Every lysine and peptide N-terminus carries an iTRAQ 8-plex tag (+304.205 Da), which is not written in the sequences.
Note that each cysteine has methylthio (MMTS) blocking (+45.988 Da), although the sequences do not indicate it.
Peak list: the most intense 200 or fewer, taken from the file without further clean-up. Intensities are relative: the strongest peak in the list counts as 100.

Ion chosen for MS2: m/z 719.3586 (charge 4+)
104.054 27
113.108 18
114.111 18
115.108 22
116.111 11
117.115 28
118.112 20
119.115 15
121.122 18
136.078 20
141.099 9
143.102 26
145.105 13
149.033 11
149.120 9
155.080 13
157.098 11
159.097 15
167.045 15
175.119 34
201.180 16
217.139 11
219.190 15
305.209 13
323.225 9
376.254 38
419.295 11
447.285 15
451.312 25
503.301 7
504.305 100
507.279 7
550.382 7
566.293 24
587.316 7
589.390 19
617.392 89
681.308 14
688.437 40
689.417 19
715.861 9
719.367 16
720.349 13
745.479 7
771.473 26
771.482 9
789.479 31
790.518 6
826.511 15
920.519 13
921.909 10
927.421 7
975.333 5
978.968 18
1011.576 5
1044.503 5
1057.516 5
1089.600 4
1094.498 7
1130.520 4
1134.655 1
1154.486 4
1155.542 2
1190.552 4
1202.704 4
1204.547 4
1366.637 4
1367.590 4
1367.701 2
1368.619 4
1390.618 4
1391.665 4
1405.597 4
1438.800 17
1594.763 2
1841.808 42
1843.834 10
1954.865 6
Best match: AAGLATMISTMRPDIDNMDEYVR, high, 99%
Modifications: only the fixed ones | Calculated monoisotopic mass: 2873.4028 Da | Matched intensity: 58% | Bonds covered: 11 of 22 | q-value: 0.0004 | Organism: Homo sapiens | Precursor neutral mass: 2873.405 Da | Stretches of unproven order: S9-M18, E20-V22
What each peak is: 104.054 immonium M, 113.108 reporter ion, 114.111 reporter ion, 115.108 reporter ion, 116.111 reporter ion, 117.115 reporter ion, 118.112 reporter ion, 119.115 reporter ion, 121.122 reporter ion, 136.078 immonium Y, 175.119 y1, 376.254 b1, 419.295 a2, 447.285 b2, 504.305 b3, 566.293 y4, 617.392 b4, 681.308 y5, 688.437 b5, 771.473 b6-H2O, 789.479 b6, 920.519 b7, 1841.808 y15, 1954.865 y16

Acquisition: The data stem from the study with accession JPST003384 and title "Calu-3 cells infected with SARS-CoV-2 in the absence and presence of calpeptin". Material from Homo sapiens was analysed. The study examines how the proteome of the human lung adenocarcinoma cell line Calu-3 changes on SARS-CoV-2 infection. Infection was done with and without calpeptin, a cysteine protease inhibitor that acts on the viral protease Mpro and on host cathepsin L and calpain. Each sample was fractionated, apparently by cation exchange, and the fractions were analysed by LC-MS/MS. Recorded for this sample: strain: Calu-3; material: cells. Digestion enzyme: trypsin. Data acquired on TripleTOF 5600.